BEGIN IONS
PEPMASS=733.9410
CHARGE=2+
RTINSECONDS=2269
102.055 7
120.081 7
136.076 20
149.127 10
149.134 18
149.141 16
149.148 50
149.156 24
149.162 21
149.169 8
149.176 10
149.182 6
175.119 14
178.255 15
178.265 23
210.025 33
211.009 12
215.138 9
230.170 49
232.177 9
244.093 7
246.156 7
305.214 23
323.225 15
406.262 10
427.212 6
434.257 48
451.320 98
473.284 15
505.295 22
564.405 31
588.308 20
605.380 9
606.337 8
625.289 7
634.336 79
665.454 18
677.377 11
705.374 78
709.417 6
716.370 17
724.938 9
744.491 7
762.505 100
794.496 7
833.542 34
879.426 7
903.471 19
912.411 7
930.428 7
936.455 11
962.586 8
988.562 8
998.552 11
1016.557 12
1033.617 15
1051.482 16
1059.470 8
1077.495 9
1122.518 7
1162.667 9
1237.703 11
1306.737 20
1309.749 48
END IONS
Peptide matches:
1) [TMTpro]-EAEAPTLK[TMTpro] 0.99
Mods: a TMTpro tag on the N-terminus and a TMTpro tag on K8
Formula: C53[13C]14H113N11[15N]4O20
Calculated mass: 1465.8637 Da
Precursor error: +2.5 ppm
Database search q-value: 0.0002
Protein match: Apoptotic chromatin condensation inducer in the nucleus (Acin1, Q9JIX8)
Fragment matches: 102.06: E immonium | 215.14: int(TL) | 305.21: tag ion | 406.26: a1 | 434.26: b1 | 451.32: y1 | 473.28: y6-NH3++ | 505.30: b2 | 564.41: y2 | 606.34: a3 | 634.34: b3 | 665.45: y3 | 677.38: a4 | 705.37: b4 | 724.94: parent-H2O++ | 744.49: y4-H2O | 762.51: y4 | 833.54: y5 | 903.47: b6 | 962.59: y6 | 988.56: a7 | 998.55: b7-H2O | 1016.56: b7 | 1033.62: y7

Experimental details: Source organism: Mus musculus. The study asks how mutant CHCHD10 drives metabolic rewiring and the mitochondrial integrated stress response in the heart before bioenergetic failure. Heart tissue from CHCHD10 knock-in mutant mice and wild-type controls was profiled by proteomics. The sample: material: heart. Peptides were generated by digestion with trypsin. Precursors were fragmented using HCD; instrument: Orbitrap Fusion Lumos.